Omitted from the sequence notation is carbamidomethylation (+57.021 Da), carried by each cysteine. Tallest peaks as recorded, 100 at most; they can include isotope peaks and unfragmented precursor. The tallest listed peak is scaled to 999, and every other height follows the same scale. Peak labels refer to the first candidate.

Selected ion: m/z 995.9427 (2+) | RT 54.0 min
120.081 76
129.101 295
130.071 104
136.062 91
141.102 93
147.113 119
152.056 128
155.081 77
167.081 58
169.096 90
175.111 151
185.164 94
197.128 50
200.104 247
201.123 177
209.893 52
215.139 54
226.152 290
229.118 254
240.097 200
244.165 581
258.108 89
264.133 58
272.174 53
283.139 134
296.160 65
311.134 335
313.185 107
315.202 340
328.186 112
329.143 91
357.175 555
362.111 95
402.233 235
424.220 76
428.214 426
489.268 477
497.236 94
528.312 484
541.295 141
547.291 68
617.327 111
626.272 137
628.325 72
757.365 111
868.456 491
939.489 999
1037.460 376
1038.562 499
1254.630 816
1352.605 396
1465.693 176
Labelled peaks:
147.11 y1
244.17 y2
315.20 y3
402.23 y4
489.27 y5
617.33 y6
229.12 b2
357.18 b3
428.21 b4
541.30 b5
628.33 b6
757.37 b7
129.10 y1-H2O
226.15 y2-H2O
1037.46 y10-H3PO4
1352.61 y13-H3PO4
1465.69 y14-H3PO4
201.12 a2
311.13 internal EQA-H2O
313.19 internal QAL
329.14 internal EQA
Call: VEQALSEVAS[Phospho]S[Phospho]LQSSAPK
How sure: secure
Calculated monoisotopic mass: 1989.8697 Da; Share of listed intensity explained: 49%; Source protein: Tetratricopeptide repeat protein 7B (TTC7B, Q86TV6); Species: Homo sapiens

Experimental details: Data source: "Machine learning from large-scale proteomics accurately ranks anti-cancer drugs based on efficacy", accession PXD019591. This one is from Homo sapiens. The sample: material: cancer cell line. Protease for the digest: trypsin. Note that the instrument was Q Exactive Plus.